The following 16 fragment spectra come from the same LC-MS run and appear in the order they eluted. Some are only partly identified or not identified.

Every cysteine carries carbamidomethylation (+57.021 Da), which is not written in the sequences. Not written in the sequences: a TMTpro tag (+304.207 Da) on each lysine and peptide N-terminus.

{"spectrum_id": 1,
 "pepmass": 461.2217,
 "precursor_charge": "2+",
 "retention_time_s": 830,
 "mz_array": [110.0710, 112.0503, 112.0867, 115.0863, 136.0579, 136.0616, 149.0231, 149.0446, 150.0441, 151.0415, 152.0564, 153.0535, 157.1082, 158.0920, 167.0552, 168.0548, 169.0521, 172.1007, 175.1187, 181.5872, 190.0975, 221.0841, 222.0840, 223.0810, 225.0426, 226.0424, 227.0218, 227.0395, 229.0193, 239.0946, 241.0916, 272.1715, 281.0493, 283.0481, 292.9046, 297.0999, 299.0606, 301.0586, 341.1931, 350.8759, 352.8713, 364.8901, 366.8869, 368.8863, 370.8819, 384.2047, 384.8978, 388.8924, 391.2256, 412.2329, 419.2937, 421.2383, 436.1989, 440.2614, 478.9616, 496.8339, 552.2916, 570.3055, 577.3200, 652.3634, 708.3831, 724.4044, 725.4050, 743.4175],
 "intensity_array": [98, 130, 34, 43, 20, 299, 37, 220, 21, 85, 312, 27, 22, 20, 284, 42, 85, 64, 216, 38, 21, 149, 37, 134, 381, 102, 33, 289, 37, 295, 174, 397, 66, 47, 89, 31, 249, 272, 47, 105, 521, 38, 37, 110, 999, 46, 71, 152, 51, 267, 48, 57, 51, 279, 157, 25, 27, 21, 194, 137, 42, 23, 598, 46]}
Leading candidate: not identified

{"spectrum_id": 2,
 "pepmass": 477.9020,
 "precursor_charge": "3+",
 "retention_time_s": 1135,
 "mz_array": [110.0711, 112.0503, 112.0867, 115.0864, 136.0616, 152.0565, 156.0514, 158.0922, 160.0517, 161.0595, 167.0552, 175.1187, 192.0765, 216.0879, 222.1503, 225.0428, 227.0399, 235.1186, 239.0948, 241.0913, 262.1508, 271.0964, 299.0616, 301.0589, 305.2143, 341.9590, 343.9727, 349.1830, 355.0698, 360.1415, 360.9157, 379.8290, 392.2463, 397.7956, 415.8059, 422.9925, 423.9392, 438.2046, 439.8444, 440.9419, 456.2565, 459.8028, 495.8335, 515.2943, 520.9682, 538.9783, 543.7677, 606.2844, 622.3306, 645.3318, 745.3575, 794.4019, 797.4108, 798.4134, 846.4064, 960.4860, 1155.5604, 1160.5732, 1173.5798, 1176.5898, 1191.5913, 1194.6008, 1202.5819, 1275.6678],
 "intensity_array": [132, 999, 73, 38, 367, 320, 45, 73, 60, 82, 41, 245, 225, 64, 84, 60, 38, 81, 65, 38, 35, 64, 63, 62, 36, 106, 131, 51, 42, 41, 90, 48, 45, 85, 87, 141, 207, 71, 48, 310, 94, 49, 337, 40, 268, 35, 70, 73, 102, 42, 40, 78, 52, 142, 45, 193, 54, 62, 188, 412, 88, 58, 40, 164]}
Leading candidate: S[+79.9663]PTRQESSR, probability 0.80
Annotation: immonium R-NH3 = 112.0867, y1-NH3 = 158.0922, y1 = 175.1187, y2 = 262.1508, cleaved tag = 305.2143, y3 = 349.1830, y5 = 606.2844, y6-NH3 = 745.3575, y7-NH3 = 846.4064, y8 = 960.4860

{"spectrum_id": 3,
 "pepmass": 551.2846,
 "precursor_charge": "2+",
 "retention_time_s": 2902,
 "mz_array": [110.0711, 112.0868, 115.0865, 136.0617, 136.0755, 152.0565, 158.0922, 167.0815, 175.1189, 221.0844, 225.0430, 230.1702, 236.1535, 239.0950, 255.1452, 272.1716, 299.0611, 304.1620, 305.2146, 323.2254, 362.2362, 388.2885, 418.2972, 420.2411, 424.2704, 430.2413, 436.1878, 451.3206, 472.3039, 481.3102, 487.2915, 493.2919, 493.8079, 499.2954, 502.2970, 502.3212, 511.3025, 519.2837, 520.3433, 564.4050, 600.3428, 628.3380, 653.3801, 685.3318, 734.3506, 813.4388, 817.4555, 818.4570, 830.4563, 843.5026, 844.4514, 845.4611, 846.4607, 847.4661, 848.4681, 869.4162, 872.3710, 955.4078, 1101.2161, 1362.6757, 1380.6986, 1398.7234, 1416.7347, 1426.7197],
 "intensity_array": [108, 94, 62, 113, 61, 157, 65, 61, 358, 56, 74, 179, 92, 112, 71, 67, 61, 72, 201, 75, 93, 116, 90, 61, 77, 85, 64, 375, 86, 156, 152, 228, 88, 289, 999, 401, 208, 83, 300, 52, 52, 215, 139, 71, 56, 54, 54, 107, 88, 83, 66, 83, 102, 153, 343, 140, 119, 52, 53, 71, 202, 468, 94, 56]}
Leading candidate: LSS[+79.9663]TGPR, probability 0.35; or LS[+79.9663]STGPR, probability 0.25
The fragments leave the site open.
Annotation under the best match: immonium R-NH3 = 112.0868, y1-NH3 = 158.0922, y1 = 175.1189, y2-NH3 = 255.1452, y2 = 272.1716, cleaved tag = 305.2146, b1 = 418.2972, y4 = 430.2413, precursor-H3PO4++ = 502.2970

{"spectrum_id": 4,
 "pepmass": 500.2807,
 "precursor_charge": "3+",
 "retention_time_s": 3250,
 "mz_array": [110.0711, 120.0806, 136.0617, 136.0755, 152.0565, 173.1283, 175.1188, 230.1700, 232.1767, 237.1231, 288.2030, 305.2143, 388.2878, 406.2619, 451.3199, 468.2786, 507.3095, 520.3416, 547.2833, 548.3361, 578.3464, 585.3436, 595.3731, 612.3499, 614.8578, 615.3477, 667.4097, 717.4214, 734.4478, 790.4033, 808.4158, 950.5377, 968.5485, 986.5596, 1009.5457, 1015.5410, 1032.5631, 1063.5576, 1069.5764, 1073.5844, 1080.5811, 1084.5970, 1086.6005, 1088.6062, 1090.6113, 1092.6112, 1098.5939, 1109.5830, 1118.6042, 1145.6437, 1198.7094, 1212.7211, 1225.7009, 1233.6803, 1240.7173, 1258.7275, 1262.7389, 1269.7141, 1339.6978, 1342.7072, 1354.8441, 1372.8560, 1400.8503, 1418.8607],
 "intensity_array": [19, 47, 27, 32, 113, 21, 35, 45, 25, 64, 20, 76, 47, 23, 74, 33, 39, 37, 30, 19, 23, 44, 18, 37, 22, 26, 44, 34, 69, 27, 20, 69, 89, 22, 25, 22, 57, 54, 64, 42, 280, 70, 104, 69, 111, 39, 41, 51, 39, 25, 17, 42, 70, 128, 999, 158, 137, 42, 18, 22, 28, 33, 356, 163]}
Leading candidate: TTARFS[+79.9663]K, probability 0.90
Chemical formula: C51[13C]14H110N13[15N]4O20P | Calculated monoisotopic mass: 1497.8202 Da | Precursor mass error: +0.1 ppm | Share of listed intensity explained: 11% | Organism: Mus musculus
Annotation: immonium F = 120.0806, cleaved tag = 305.2143, b1 = 406.2619, y1 = 451.3199, b2 = 507.3095, y2-H3PO4 = 520.3416, b3 = 578.3464, y3-H3PO4 = 667.4097, b4-NH3 = 717.4214, b4 = 734.4478, b6-H3PO4 = 950.5377

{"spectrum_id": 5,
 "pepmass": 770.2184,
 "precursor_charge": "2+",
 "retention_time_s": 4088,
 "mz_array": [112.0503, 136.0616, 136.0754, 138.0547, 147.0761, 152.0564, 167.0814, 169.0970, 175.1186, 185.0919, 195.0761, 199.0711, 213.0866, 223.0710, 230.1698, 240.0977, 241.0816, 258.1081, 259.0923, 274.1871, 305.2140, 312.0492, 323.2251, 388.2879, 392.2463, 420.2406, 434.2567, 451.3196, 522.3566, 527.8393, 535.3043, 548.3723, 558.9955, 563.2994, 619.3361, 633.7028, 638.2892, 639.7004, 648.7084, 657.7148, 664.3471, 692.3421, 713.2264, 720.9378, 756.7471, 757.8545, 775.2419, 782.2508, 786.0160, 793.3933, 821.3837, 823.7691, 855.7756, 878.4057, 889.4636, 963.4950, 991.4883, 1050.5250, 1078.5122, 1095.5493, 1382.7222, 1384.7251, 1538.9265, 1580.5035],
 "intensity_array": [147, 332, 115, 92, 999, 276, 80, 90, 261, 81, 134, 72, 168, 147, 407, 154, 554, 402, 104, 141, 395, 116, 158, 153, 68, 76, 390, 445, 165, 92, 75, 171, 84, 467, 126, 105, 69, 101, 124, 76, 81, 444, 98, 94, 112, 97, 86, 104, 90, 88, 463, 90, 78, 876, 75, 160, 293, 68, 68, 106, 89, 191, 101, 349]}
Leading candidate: not identified

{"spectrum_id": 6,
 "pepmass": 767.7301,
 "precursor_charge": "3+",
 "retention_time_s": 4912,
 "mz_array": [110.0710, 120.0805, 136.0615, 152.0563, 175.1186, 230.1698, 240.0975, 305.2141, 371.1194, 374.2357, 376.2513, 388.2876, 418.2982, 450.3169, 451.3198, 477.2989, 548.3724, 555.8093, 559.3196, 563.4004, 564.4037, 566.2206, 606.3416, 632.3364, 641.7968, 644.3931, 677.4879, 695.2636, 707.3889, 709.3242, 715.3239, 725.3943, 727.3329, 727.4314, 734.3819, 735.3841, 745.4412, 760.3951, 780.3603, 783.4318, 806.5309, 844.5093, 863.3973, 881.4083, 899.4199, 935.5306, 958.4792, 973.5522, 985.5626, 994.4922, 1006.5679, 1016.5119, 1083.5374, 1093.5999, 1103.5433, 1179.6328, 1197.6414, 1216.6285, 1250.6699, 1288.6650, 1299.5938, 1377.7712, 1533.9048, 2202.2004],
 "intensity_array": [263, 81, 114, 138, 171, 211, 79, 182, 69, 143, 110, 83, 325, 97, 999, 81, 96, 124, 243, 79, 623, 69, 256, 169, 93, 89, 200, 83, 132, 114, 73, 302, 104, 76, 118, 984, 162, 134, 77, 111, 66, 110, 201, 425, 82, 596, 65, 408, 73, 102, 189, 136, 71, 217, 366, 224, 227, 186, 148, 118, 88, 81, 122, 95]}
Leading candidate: LPETVEHSAPLPS[+79.9663]PVSTR, probability 0.98
Chemical formula: C92[13C]7H163N24[15N]2O34P | Calculated monoisotopic mass: 2300.1738 Da | Precursor mass error: -2.3 ppm | Share of listed intensity explained: 34% | Organism: Mus musculus
Annotation: immonium H = 110.0710, y1 = 175.1186, cleaved tag = 305.2141, b1 = 418.2982, b7++ = 555.8093, y5 = 559.3196, b3 = 644.3931, y7-H3PO4 = 725.3943, b4-H2O = 727.4314, b4 = 745.4412, b5 = 844.5093, y9-H3PO4 = 935.5306, b6 = 973.5522, y10-H3PO4 = 1006.5679, y11-H3PO4 = 1093.5999, b8-H2O = 1179.6328, b8 = 1197.6414, b9-H2O = 1250.6699

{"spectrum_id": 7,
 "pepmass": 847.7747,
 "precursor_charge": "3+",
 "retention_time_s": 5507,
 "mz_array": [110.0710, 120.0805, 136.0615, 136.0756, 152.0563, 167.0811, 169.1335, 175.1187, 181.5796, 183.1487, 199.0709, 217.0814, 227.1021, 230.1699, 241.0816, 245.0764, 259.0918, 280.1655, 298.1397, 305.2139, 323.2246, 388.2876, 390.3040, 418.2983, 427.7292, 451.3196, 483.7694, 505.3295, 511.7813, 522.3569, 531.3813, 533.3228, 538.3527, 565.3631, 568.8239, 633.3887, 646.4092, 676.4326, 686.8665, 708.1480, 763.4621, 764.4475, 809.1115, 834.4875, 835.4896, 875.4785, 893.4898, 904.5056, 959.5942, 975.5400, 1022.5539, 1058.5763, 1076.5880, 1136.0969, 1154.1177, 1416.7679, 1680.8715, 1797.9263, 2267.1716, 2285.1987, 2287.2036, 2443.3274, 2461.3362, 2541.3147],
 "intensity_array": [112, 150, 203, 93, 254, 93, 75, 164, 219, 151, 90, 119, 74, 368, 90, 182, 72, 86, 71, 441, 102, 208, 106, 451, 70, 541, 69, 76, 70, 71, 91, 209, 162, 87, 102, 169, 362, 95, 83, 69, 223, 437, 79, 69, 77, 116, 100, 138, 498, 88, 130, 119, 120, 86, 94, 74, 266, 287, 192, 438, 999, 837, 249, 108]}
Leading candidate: none found

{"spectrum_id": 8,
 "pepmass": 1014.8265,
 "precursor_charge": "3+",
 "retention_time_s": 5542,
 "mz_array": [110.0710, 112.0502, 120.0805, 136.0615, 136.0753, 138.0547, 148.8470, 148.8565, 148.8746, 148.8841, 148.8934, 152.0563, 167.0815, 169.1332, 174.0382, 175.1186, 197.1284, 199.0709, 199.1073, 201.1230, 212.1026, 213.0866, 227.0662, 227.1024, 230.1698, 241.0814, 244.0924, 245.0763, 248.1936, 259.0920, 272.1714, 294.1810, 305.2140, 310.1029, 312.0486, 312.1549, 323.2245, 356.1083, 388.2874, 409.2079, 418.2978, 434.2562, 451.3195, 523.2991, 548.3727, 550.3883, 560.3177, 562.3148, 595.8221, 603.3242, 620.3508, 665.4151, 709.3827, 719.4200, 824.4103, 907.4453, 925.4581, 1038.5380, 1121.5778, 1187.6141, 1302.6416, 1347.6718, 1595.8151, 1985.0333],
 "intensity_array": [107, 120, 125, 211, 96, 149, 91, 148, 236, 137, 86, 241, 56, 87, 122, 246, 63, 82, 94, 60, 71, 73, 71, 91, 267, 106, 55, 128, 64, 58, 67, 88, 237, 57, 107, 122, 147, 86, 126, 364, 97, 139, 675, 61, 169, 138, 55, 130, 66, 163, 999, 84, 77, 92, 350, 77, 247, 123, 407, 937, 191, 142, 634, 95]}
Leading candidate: no peptide assigned

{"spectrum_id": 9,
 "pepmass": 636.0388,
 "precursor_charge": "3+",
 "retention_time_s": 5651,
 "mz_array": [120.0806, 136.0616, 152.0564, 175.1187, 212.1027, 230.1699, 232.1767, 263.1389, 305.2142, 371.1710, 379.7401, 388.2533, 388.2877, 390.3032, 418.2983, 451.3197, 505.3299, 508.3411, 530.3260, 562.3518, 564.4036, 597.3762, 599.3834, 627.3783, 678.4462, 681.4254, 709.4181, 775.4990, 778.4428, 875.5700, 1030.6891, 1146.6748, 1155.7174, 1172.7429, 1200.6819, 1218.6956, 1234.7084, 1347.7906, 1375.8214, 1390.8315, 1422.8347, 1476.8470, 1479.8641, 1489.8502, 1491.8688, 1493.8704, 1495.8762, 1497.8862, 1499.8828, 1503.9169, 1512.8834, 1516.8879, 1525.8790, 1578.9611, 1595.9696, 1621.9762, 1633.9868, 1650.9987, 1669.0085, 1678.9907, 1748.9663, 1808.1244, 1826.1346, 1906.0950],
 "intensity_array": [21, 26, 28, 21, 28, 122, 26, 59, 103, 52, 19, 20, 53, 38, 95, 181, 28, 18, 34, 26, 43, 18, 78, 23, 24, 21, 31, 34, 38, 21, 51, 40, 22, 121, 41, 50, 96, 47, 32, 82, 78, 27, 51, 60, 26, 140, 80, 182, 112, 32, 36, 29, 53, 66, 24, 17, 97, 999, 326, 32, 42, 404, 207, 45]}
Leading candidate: LSGFS[+79.9663]FKK, probability 0.85
Chemical formula: C68[13C]21H144N13[15N]6O23P | Calculated monoisotopic mass: 1905.0947 Da | Precursor mass error: -0.1 ppm | Share of listed intensity explained: 15% | Organism: Mus musculus
Annotation: immonium F = 120.0806, cleaved tag = 305.2142, a1 = 390.3032, b1 = 418.2983, y1 = 451.3197, b2 = 505.3299, b3 = 562.3518, a4 = 681.4254, b4 = 709.4181, b5-H3PO4 = 778.4428, y3 = 1030.6891, y7-H3PO4 = 1390.8315, precursor = 1906.0950

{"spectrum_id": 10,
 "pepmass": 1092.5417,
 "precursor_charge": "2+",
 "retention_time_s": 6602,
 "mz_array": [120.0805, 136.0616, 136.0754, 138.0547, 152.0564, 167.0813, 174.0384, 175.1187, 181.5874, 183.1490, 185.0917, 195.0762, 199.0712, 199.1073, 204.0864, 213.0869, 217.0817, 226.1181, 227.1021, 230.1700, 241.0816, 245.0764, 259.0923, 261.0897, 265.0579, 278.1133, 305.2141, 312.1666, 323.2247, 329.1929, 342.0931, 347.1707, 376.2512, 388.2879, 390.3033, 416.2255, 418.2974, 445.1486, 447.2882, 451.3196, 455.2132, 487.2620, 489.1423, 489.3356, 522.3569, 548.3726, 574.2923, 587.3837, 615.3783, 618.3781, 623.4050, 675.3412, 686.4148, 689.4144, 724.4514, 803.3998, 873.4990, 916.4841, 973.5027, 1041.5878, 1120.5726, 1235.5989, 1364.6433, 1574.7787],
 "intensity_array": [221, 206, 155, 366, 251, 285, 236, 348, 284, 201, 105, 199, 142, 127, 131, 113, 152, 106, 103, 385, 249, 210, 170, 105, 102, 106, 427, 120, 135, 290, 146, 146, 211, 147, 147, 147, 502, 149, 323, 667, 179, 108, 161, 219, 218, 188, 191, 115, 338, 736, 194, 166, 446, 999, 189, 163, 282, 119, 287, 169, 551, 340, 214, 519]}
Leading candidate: none found

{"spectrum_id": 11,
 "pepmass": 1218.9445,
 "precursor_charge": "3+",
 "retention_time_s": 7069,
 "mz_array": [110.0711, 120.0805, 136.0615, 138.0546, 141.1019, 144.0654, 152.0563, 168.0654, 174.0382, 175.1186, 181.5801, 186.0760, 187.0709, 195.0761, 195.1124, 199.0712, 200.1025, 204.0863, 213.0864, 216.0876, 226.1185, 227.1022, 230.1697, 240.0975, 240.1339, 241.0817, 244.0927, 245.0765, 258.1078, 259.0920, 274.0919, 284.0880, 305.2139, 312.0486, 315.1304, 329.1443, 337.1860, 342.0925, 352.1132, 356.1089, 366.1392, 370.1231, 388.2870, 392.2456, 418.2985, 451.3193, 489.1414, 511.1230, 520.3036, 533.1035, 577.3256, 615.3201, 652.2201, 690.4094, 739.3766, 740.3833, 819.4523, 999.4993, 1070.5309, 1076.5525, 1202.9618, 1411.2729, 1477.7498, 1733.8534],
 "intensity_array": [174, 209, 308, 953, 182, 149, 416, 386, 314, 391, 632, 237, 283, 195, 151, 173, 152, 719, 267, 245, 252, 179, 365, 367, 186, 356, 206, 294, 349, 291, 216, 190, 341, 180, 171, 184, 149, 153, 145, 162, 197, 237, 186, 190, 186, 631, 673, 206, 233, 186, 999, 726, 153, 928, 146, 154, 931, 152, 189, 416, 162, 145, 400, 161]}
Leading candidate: unassigned

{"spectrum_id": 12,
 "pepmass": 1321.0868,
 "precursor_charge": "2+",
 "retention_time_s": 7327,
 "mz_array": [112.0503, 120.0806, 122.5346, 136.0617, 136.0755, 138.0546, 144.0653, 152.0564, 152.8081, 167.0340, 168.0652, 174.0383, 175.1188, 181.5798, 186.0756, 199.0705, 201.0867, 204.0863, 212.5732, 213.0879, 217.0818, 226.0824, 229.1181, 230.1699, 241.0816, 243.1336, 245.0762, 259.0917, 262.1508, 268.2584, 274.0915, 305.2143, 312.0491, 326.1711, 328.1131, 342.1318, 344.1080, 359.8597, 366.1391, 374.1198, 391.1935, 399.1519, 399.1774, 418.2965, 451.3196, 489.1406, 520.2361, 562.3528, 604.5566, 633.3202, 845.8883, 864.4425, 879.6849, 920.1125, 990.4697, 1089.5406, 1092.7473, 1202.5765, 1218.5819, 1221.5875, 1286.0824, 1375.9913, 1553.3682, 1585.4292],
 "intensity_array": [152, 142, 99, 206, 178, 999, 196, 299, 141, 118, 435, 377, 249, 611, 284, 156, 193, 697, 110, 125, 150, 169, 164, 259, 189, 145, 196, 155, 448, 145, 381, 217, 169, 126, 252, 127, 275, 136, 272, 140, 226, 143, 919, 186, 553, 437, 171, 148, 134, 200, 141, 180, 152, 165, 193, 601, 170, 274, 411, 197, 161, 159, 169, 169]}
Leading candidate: no confident match

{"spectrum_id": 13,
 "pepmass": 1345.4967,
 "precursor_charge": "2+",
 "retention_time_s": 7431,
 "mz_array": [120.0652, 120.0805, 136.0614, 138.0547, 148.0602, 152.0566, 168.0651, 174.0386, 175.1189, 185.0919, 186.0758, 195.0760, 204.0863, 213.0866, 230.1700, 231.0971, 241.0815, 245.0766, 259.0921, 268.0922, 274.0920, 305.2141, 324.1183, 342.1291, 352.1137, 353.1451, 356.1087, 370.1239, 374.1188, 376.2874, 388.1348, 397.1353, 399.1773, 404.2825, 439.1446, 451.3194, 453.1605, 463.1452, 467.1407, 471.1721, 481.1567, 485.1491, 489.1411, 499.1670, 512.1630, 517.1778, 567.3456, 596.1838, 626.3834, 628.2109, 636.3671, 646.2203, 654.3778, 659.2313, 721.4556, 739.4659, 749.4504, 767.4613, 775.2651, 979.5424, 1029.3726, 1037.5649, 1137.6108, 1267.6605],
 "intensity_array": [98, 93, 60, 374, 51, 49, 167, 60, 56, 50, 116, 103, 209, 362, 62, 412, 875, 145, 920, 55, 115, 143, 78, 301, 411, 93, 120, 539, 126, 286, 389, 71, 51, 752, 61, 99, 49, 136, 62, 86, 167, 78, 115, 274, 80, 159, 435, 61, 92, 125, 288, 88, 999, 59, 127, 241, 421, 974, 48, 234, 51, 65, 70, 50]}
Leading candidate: no reliable match

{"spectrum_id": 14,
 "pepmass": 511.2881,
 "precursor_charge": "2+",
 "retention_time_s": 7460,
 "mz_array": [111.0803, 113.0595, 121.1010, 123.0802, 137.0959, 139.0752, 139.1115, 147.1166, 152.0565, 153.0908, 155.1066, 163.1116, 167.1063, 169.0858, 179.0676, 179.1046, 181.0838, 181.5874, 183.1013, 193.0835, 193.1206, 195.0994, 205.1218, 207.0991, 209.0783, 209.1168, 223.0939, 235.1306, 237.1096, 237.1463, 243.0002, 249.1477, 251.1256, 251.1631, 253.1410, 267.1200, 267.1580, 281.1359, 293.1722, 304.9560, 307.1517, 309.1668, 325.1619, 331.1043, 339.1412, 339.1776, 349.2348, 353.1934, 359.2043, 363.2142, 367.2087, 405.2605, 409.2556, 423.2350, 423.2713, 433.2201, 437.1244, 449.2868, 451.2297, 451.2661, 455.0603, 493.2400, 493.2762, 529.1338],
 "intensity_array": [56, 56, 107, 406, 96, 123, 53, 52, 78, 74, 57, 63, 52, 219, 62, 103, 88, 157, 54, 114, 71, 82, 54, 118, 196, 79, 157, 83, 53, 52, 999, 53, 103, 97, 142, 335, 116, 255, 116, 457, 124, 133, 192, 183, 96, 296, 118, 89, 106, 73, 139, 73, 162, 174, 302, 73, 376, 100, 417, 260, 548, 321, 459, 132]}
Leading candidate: not identified

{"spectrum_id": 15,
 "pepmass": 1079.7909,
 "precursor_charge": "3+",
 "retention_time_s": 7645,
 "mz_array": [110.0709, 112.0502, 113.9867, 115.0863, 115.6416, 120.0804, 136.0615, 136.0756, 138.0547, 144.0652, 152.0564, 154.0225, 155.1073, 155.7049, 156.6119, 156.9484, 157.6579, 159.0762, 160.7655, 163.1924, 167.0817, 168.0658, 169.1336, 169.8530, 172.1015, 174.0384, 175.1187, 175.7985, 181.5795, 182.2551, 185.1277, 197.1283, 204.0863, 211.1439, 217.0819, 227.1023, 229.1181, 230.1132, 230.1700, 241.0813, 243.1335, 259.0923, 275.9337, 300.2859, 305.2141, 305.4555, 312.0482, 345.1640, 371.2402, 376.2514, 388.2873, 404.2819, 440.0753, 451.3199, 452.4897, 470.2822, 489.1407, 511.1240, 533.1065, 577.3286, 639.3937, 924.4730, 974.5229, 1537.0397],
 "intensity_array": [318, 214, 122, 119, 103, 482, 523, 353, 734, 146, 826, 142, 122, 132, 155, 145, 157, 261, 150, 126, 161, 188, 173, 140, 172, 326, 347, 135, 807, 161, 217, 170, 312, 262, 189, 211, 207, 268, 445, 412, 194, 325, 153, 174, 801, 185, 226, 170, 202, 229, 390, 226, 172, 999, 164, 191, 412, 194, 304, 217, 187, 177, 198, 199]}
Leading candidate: no reliable match

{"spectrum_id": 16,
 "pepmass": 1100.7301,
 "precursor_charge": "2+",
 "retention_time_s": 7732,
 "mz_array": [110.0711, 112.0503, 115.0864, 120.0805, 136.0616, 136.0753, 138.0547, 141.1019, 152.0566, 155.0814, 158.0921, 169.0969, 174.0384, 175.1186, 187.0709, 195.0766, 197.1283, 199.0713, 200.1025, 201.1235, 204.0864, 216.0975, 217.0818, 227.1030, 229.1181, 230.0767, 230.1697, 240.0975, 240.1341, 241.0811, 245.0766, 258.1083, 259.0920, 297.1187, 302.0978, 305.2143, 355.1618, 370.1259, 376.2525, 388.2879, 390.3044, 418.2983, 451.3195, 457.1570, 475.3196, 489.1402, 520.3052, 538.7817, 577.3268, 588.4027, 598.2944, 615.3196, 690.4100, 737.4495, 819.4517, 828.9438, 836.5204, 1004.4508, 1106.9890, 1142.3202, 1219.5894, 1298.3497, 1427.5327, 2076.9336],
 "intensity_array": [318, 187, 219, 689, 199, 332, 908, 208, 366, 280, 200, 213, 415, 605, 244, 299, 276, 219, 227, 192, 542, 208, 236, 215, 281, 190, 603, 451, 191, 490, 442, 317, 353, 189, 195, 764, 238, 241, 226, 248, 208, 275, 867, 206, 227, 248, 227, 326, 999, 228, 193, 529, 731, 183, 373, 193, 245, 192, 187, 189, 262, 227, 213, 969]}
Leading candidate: no reliable match

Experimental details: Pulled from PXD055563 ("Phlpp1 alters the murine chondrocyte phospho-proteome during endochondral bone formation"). The sample originates from Mus musculus. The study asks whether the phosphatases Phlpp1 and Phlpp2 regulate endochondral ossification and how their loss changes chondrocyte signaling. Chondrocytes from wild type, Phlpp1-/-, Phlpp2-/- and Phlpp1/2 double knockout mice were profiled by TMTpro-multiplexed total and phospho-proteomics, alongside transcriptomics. Sample conditions: material: chondrocytes; extract: phosphopeptide enriched (Fe-NTA); fraction: 06. Digest: trypsin. Data were collected on Orbitrap Fusion Lumos.